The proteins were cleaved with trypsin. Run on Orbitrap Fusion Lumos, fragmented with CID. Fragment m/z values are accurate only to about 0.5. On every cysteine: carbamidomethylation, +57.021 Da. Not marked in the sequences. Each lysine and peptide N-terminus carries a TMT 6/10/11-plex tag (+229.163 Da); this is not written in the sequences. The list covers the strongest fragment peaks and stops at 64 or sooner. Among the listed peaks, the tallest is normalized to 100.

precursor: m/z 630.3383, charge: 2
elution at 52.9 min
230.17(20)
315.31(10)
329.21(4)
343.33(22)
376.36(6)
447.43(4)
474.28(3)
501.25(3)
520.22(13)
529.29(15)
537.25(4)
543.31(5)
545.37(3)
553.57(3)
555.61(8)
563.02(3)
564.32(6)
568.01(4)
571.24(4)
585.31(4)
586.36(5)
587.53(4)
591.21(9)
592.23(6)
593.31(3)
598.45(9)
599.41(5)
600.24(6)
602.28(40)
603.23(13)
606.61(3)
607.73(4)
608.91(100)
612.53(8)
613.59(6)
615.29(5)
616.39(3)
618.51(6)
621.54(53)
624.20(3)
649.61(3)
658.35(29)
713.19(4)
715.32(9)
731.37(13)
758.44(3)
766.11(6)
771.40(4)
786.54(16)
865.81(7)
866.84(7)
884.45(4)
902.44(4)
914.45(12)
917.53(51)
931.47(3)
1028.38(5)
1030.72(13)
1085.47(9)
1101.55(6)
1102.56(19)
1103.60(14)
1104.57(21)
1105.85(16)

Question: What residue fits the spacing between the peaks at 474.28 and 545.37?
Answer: Gap of 71.09 observed, consistent with residue mass 71.04 for alanine (A).

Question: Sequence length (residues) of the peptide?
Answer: The peptide has 9 residues.

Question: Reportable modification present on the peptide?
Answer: No modification to report.

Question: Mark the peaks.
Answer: 315.31 [a1] | 329.21 [y3-NH3] | 343.33 [b1] | 474.28 [y4] | 501.25 [a2] | 529.29 [b2] | 545.37 [y5] | 585.31 [y6-NH3] | 602.28 [y6] | 603.23 [y6 isotope] | 621.54 [prec-H2O++] | 658.35 [b3] | 715.32 [b4] | 731.37 [y7] | 758.44 [a5] | 786.54 [b5] | 914.45 [b6] | 917.53 [y8] | 1028.38 [b7] | 1085.47 [b8]

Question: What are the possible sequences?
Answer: LWEGAQNGR [almost certain, 99%]

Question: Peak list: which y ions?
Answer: y4, y5, y6, y7 and y8.

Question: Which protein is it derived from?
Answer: Polymeric immunoglobulin receptor (PIGR, P01833), residues 386 to 394.

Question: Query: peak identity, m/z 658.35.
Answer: What appears at m/z 658.35 is b3, namely the first 3 residues (LWE), charge 1+.